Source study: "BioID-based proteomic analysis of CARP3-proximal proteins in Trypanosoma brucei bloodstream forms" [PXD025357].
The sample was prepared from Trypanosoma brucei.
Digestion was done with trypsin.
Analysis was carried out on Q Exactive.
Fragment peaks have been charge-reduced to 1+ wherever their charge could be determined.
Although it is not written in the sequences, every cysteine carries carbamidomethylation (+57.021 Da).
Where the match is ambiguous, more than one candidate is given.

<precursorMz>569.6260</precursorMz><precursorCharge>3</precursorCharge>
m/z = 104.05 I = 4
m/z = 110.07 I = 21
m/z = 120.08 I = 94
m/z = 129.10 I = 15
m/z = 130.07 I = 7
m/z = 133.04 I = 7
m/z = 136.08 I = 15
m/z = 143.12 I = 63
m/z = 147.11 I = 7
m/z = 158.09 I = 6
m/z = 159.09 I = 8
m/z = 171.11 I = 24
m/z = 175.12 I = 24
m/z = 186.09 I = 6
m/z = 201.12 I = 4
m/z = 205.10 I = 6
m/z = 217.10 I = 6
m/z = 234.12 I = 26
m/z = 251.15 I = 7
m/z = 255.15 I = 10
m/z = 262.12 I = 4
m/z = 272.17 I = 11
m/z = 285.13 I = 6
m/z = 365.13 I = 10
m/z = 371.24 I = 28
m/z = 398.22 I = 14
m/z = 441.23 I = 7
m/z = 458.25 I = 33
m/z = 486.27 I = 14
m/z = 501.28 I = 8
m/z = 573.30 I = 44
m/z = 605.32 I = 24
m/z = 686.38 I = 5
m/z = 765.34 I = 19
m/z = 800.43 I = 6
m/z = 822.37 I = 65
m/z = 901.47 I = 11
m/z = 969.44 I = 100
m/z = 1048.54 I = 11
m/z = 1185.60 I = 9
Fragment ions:
175.12  y1+ +R
272.17  y2+ +P
371.24  y3+ +V
486.27  y4+ +D
573.30  y5+ +S
686.38  y6+ +I
800.43  y7+ +N
901.47  y8+ +T
1048.54  y9+ +F
1185.60  y10+ +H
262.12  b2+ +NF
158.09  y1-NH3+
255.15  y2-NH3+
234.12  a2+
201.12  int(IS)
251.15  int(LH)
285.13  int(HF)
398.22  int(FLH)
110.07  imm(H)
120.08  imm(F)
Possible identities:
* NFFLHFTNISDVPR [secure]
Theoretical neutral mass: 1705.8576 Da | Error: -0.9 ppm | Matched intensity: 45% | Cleavages seen: 11 of 13 | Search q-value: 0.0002 | Organism: Trypanosoma brucei | Observed mass: 1705.856 Da